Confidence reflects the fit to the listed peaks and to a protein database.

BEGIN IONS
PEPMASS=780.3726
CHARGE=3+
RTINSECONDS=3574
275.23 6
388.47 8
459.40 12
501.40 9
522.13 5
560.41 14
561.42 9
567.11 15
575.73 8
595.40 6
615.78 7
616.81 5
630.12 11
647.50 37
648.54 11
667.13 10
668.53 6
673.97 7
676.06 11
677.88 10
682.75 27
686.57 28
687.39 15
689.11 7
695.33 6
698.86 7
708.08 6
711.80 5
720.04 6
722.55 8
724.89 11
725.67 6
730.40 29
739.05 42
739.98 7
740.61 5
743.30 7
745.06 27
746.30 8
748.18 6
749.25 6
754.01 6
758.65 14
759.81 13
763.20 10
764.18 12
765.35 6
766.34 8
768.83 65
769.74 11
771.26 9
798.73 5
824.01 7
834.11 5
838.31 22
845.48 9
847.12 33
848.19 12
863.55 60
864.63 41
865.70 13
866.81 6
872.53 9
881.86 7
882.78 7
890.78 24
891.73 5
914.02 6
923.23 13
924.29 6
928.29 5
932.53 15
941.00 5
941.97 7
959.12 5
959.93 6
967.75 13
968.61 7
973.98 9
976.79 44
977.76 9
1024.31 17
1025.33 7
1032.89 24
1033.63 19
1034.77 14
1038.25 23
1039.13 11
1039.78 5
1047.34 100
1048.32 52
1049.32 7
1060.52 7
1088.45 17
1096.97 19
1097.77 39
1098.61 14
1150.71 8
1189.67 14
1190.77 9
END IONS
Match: FVFTPHMEAEC[Propionamide]LSESTALQK
Confidence: 90%
Not ruled out: -
Modifications: propionamide on C11
Chemical formula: C103H159N25O33S2
Monoisotopic mass: 2338.0974 Da
Precursor error: -0.6 ppm
Intensity explained: 41%
Bonds covered: 13 of 19
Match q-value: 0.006
Taxon: Mus musculus
Neutral mass: 2338.096 Da
Interpreted peaks: 275.23 y2, 388.47 y3, 459.40 y4, 560.41 y5, 647.50 y6, 863.55 y8, 1150.71 y10, 676.06 y12^2, 740.61 y13^2, 923.23 y16^2, 1047.34 y18^2, 1060.52 b9, 1189.67 b10, 595.40 b10^2, 682.75 b11^2, 739.05 b12^2, 847.12 b14^2, 890.78 b15^2, 941.00 b16^2, 845.48 y8-H2O, 967.75 b17-H2O^2, 1024.31 b18-H2O^2, 976.79 b17^2 or y9, 1096.97 y19^2 or b19^2, 648.54 y6+i, 864.63 y8+i, 1190.77 b10+i

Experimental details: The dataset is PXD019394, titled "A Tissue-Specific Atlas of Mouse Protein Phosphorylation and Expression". The biological material was derived from Mus musculus. Experimental condition: run type: fraction series; material: brain; extract: whole proteome, in-gel tryptic digest; fraction: 2. Digestion: trypsin. Acquired on LTQ Orbitrap with CID. Fragment tolerance: 0.5 m/z.